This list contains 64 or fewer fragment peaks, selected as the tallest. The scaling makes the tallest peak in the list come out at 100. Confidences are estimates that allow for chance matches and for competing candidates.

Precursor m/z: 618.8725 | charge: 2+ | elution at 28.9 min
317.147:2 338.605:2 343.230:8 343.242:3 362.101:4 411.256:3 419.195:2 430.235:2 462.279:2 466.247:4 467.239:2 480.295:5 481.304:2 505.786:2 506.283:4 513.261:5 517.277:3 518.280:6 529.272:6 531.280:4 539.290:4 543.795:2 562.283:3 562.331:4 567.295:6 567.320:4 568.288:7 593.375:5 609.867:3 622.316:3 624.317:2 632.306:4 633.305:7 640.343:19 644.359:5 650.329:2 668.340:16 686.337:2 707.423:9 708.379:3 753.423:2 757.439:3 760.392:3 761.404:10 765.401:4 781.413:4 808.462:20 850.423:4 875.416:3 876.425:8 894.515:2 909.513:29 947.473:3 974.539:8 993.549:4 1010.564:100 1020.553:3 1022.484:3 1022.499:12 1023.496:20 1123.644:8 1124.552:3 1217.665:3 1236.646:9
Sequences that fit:
#1 IITTTNLHPVK - 0.99
Bonds covered: 8 of 10
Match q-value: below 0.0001
Protein: Ankyrin repeat and MYND domain-containing protein 2 (ANKMY2, Q8IV38)
Precursor neutral mass: 1235.730 Da
Explained peaks: int. TTN (317.147), y3 (343.230), b4-H2O (411.256), y4-H2O (462.279), y4 (480.295), y9²⁺ (505.786), y10²⁺ (562.331), y5 (593.375), precursor-H2O²⁺ (609.867), b6 (644.359), y6 (707.423), b7 (757.439), y7 (808.462), b8 (894.515), y8 (909.513), b9-NH3 (974.539), y9-NH3 (993.549), y9 (1010.564), y10 (1123.644)

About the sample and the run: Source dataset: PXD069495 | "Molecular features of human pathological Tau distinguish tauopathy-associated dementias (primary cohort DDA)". Source organism: Homo sapiens. Sample details: material: cerebral cortex; clinical group: chronic traumatic encephalopathy; extract: sarkosyl-insoluble fraction. Proteolytic enzyme: trypsin. Recorded on timsTOF Pro.